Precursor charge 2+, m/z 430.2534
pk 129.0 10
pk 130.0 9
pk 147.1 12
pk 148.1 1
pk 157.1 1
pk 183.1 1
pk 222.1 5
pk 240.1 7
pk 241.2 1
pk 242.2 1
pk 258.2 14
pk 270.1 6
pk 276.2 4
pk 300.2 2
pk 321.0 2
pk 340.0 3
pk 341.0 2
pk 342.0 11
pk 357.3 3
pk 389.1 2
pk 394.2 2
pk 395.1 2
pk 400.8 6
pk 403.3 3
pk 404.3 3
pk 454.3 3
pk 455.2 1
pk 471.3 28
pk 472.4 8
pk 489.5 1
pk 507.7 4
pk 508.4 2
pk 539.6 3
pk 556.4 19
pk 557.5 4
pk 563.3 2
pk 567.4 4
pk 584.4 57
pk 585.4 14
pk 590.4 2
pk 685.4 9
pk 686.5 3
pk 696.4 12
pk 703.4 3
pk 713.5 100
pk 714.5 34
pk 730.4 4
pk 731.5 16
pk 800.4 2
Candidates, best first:
- RLSNLEK | confident
PTMs: none
Theoretical neutral mass: 858.4923 Da
Explained intensity: 76%
Bond coverage: 6 of 6
Precursor neutral mass: 858.492 Da
Peak assignments:
* 129.0 = y(1)-H2O or a(1)
* 147.1 = y(1)
* 258.2 = y(2)-H2O
* 270.1 = b(2)
* 276.2 = y(2)
* 357.3 = b(3)
* 454.3 = b(4)-NH3
* 471.3 = b(4)
* 472.4 = b(4) iso1
* 556.4 = a(5)
* 567.4 = b(5)-NH3
* 584.4 = b(5)
* 585.4 = b(5) iso1
* 685.4 = y(6)-H2O or a(6)
* 696.4 = b(6)-NH3
* 703.4 = y(6)
* 713.5 = b(6)
* 714.5 = b(6) iso1

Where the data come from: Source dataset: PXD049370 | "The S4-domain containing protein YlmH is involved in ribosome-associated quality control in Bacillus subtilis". Sample from Bacillus subtilis subsp. subtilis str. 168. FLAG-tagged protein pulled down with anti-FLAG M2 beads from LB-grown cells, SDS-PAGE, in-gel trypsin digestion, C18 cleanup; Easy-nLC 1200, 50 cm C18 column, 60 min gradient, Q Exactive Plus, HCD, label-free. Conditions of this sample: strain: 168; material: cells; medium: LB; extract: anti-FLAG affinity pull-down, in-gel tryptic digest. Proteins were digested with trypsin. MS/MS acquired on Q Exactive Plus. The fragment scans are low resolution (about ±0.5 m/z).